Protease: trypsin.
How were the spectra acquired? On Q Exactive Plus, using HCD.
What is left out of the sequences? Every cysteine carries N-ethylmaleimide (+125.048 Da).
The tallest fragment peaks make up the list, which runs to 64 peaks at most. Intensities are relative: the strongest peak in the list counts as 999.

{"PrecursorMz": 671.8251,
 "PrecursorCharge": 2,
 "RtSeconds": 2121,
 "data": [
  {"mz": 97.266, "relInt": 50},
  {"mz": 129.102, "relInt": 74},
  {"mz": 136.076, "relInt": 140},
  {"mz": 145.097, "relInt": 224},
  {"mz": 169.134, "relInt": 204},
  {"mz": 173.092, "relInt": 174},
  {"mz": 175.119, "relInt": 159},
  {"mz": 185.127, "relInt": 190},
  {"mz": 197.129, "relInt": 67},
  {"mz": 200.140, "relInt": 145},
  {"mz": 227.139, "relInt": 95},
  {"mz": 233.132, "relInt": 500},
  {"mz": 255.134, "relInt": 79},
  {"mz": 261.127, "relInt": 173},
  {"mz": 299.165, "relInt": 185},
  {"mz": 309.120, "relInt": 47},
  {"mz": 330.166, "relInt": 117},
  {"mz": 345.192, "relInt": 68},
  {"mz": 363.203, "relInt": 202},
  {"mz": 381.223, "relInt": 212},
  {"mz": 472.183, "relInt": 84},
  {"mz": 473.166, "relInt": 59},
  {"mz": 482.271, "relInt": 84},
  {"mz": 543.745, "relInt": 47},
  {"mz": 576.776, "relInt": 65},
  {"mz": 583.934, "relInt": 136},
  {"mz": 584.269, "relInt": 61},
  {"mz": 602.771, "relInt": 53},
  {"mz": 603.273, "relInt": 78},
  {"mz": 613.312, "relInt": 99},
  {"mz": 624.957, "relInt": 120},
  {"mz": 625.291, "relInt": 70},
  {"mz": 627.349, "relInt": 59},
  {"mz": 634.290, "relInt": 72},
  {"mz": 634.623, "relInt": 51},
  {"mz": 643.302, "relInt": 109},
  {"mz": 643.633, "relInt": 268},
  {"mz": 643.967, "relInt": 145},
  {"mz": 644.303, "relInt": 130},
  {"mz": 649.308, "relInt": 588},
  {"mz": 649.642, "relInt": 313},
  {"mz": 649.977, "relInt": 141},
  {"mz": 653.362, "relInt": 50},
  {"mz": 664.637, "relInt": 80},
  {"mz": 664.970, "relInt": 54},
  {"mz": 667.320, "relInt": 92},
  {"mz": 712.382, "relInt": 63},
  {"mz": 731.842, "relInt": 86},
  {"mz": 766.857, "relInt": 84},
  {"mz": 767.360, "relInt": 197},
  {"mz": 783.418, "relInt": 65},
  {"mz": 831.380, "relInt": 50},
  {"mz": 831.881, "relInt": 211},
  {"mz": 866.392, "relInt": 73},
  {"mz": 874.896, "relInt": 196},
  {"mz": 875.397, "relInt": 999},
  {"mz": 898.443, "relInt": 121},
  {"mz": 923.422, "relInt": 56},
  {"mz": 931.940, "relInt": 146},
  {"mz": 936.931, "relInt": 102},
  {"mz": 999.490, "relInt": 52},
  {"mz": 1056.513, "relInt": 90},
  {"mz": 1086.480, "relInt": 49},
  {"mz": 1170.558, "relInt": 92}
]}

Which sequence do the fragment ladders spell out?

At charge 2+, a precursor m/z of 671.8251 gives a neutral mass of 1341.636 Da.

Here is the y series, read from the C-terminus and starting from water plus a proton (19.018):
y(n) 381.223: +362.205 = an unresolved gap
y(n) 482.271: +101.048 = T
y(n) 613.312: +131.041 = M
y(n) 712.382: +99.070 = V
y(n) 783.418: +71.036 = A
y(n) 898.443: +115.025 = D
y(n) 999.490: +101.047 = T
y(n) 1056.513: +57.023 = G
y(n) 1170.558: +114.045 = N
Remaining mass between the last y ion and MH+: 172.08 = possibly A + T (order not shown)

Reading, N- to C-terminus: <172.08>NGTDAVMT<362.205> (unresolved stretches are given as masses).

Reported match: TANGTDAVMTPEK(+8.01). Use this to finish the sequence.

172.08 = TA (calculated 172.085)
362.205 = PEK(+8.01) (calculated 362.205)
Its calculated mass is 1341.633 Da, and the precursor gives 1341.636.

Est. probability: 99%
Peak labels:
145.10	a(2)
173.09	b(2)
381.22	y(3)
482.27	y(4)
576.78	y(11)-H2O^2+
613.31	y(5)
712.38	y(6)
783.42	y(7)
898.44	y(8)
999.49	y(9)
1056.51	y(10)
1170.56	y(11)